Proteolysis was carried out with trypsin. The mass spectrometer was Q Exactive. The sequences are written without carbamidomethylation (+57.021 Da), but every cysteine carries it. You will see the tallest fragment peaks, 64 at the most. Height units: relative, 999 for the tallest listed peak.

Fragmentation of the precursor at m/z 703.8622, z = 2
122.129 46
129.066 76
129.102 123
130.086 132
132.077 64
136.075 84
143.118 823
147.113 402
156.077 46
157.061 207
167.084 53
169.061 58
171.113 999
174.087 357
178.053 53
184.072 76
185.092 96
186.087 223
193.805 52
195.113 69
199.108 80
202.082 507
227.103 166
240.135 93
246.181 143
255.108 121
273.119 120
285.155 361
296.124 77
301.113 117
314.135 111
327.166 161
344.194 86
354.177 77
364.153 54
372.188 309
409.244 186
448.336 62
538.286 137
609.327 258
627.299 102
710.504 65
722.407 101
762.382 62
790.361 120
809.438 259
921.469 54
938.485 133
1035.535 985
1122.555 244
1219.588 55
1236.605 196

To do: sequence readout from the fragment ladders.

Precursor m/z 703.8622, charge 2+, neutral mass 1405.710 Da.

y series, read from the C-terminus, starting from water plus a proton (19.018):
y1 147.113: +128.095 = K
y2 246.181: +99.068 = V
y3 409.244: +163.063 = Y
y4 538.286: +129.042 = E
y5 609.327: +71.041 = A
y6 722.407: +113.080 = L/I
y7 809.438: +87.031 = S
y8 938.485: +129.047 = E
y9 1035.535: +97.050 = P
y11 1236.605: +201.070 = a mass that would fit N + S
From: last y ion; to: whole peptide (MH+); difference: 170.11 = a mass that would fit A + V, or G + L/I

b ions read from the N-terminal end; the starting point is a proton (1.007):
b2 171.113: +170.106 = a mass that would fit A + V, or G + L/I
b3 285.155: +114.042 = N
b4 372.188: +87.033 = S

What the steps support is (170.106 Da)NSPESLAEYVK; they leave the rest open. Any L could be I.

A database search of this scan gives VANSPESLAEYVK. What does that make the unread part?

170.106 Da is VA, whose residues add up to 170.106.
Whole peptide: calculated 1405.709 Da, measured 1405.710.

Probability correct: 99%
Peak annotations: {"y1-H2O": 129.102, "y1-NH3": 130.086, "imm. Y": 136.075, "a2": 143.118, "y1": 147.113, "b2": 171.113, "internal NS-CO": 174.087, "internal NS-H2O": 184.072, "internal SP": 185.092, "internal AN": 186.087, "internal PE-CO": 199.108, "internal NS": 202.082, "internal PE": 227.103, "y2": 246.181, "internal ANS-H2O": 255.108, "internal ANS": 273.119, "b3": 285.155, "internal SPE-H2O": 296.124, "internal SPE": 314.135, "a4": 344.194, "b4-H2O": 354.177, "b4": 372.188, "y3": 409.244, "y4": 538.286, "y5": 609.327, "internal PESLAE": 627.299, "y6": 722.407, "y7": 809.438, "y8": 938.485, "y9": 1035.535, "y11-NH3": 1219.588, "y11": 1236.605}